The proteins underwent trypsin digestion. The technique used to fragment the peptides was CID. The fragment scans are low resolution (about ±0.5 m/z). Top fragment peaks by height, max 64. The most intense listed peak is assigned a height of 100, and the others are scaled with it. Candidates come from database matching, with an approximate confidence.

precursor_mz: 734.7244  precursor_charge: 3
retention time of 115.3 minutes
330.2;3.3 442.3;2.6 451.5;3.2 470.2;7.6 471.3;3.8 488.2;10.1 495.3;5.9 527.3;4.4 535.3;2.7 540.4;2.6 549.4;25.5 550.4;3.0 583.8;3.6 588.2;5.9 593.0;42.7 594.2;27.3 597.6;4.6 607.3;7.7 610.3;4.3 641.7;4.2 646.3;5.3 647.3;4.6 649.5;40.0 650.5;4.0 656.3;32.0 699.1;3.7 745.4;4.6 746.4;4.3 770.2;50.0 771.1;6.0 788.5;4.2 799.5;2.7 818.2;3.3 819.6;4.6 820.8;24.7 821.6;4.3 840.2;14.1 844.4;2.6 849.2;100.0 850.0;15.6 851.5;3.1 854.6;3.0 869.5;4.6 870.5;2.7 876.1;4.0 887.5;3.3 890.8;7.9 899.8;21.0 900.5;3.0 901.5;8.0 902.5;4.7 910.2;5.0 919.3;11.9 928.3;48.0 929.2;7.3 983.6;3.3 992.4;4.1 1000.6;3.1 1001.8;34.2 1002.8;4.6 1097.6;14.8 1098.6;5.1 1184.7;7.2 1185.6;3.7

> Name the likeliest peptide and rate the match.
EAFGTGTAAVISPVGVLHYQGK
Certainty: 99%

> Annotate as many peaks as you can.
{"y17²⁺": 849.2, "y15²⁺": 770.2, "y19²⁺": 928.3, "y11²⁺": 593.0, "y12²⁺": 649.5, "y20²⁺": 1001.8, "y18-H2O³⁺": 594.2, "y10²⁺": 549.4, "y16²⁺": 820.8, "y18²⁺": 899.8, "y10": 1097.6, "y17-H2O²⁺": 840.2, "y19-H2O²⁺": 919.3, "b5-H2O": 488.2, "y8": 901.5, "y4": 495.3, "b7-H2O": 646.3, "y10 iso1": 1098.6, "y8 iso1": 902.5, "y6": 745.4, "b9-H2O": 788.5, "y13²⁺": 699.1, "y9-NH3": 983.6, "b3-H2O": 330.2, "b10-H2O": 887.5, "b18²⁺": 854.6, "y7": 844.4}